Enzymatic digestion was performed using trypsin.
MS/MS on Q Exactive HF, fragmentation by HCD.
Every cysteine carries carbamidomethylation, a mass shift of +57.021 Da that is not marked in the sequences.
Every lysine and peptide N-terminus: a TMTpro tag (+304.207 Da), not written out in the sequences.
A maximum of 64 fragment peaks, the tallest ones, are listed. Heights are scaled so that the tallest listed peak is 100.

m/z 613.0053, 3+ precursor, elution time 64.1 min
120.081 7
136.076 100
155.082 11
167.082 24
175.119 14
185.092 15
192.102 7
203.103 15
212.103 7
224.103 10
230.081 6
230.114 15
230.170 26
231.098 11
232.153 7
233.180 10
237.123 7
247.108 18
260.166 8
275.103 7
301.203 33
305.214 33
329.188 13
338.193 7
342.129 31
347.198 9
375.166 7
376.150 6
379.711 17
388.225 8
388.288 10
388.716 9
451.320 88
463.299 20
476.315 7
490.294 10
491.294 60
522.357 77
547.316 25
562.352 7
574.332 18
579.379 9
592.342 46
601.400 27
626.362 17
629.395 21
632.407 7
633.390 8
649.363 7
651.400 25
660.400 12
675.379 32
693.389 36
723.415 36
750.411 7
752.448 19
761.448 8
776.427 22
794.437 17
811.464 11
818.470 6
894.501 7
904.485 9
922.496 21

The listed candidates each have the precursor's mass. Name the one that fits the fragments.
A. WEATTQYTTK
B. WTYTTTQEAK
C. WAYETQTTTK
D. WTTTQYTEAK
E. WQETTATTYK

Answer: D
b and y ions with a match: 2 for A, 5 for B, 2 for C, 9 for D and 2 for E.

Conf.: 0.99
Fragment annotation:
| m/z | ion |
|---|---|
| 136.076 | imm(Y) |
| 451.320 | y1 |
| 522.357 | y2 |
| 491.294 | b1 |
| 592.342 | b2 |
| 693.389 | b3 |
| 305.214 | intact tag |
| 675.379 | b3-H2O |
| 651.400 | y3 |
| 776.427 | b4-H2O |
| 922.496 | b5 |
| 463.299 | a1 |
| 752.448 | y4 |
| 574.332 | b2-H2O |
| 794.437 | b4 |
| 203.103 | int(TT) |
| 230.114 | int(TQ) |
| 185.092 | int(TT-H2O) |
| 231.098 | int(TE) |
| 904.485 | b5-H2O |
| 633.390 | y3-H2O |
| 212.103 | int(TQ-H2O) |
| 894.501 | a5 |